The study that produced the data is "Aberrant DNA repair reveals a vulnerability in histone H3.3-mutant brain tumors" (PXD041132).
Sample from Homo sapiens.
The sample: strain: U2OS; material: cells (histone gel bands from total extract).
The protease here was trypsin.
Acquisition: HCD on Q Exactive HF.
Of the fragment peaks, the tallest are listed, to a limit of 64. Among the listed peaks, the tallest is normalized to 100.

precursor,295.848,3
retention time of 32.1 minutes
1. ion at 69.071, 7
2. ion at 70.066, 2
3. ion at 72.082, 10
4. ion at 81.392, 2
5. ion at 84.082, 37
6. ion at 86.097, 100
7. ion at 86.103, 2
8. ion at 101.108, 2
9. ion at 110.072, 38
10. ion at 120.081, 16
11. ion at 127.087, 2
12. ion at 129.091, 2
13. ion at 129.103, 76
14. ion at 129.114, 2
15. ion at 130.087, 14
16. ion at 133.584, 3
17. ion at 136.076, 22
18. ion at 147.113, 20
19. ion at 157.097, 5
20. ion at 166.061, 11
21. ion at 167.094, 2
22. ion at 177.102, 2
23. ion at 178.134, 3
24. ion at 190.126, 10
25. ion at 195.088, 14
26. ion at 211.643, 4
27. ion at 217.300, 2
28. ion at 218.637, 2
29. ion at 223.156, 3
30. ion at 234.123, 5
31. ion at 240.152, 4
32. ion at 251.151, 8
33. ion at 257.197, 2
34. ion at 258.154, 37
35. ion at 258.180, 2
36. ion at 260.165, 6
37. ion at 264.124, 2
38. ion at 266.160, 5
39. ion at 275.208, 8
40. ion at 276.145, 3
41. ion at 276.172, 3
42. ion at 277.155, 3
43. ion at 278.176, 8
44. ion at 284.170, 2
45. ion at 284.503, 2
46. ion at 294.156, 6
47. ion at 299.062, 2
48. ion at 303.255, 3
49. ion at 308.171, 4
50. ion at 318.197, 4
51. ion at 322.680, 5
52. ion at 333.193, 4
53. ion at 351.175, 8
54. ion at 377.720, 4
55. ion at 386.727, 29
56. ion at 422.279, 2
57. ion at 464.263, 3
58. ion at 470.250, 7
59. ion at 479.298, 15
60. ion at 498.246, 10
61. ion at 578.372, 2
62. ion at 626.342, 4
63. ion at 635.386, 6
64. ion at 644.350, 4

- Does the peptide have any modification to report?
  No modification to report.

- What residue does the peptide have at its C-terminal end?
  K, that is, lysine.

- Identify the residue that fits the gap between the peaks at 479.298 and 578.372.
  It works out to 99.074, which fits valine (V) (residue mass 99.068).

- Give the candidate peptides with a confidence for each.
  IHGVGFKK (prob. 99%)

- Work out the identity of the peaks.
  {"147.11": "y1 +K", "275.21": "y2 +K", "422.28": "y3 +F", "211.64": "y3 2+", "479.30": "y4 +G", "240.15": "y4 2+", "578.37": "y5 +V", "635.39": "y6 +G", "318.20": "y6 2+", "386.73": "y7 2+ +H", "258.15": "y7 3+", "251.15": "b2 +IH", "308.17": "b3 +G", "464.26": "b5 +VG", "129.10": "y1-H2O", "130.09": "y1-NH3", "257.20": "y2-H2O", "258.18": "y2-NH3", "223.16": "a2", "157.10": "int. GV", "167.09": "int. HG-CO", "195.09": "int. HG", "276.17": "int. FK", "294.16": "int. HGV", "333.19": "int. GFK", "351.18": "int. HGVG", "72.08": "Imm-V", "84.08": "Imm-K-NH3", "86.10": "Imm-L/I", "101.11": "Imm-K", "110.07": "Imm-H", "120.08": "Imm-F"}